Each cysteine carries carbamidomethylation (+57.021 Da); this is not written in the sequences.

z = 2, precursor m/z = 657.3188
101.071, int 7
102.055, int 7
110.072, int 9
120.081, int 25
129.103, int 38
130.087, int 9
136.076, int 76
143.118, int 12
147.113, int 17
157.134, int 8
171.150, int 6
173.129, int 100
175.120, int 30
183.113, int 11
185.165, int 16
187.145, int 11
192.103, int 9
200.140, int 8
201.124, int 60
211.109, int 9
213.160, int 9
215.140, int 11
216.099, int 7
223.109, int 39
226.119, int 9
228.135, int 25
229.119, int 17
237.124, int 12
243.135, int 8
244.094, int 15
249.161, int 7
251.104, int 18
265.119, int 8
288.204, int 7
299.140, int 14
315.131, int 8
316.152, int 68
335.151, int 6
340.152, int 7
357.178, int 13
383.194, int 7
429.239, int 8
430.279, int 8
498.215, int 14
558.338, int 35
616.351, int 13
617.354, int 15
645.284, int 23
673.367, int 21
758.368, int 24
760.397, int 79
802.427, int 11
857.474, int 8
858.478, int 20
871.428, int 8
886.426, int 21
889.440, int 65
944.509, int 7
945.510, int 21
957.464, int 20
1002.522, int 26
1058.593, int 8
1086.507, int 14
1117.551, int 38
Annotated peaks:
175.12 → y1 +R
335.15 → y2 +C
498.22 → y3 +Y
645.28 → y4 +F
758.37 → y5 +L
886.43 → y6 +Q
957.46 → y7 +A
1086.51 → y8 +E
228.14 → b2 +IN
357.18 → b3 +E
211.11 → b2-NH3
340.15 → b3-NH3
200.14 → a2
315.13 → internal NEA
101.07 → Q immonium
102.06 → E immonium
120.08 → F immonium
136.08 → Y immonium
Proposed peptides:
* INEAQLFYCR: near certain, 99%
Formula: C58H88N16O17S
Monoisotopic mass: 1312.6234 Da
Error: -0.3 ppm
Explained intensity: 26%
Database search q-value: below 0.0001
Stretches of unproven order: I1-N2

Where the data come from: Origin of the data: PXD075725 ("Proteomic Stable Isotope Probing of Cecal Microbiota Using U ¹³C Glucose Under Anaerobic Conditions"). Enzymatic digestion was performed using trypsin. The measurements used Orbitrap Fusion Lumos as the mass spectrometer and HCD for fragmentation.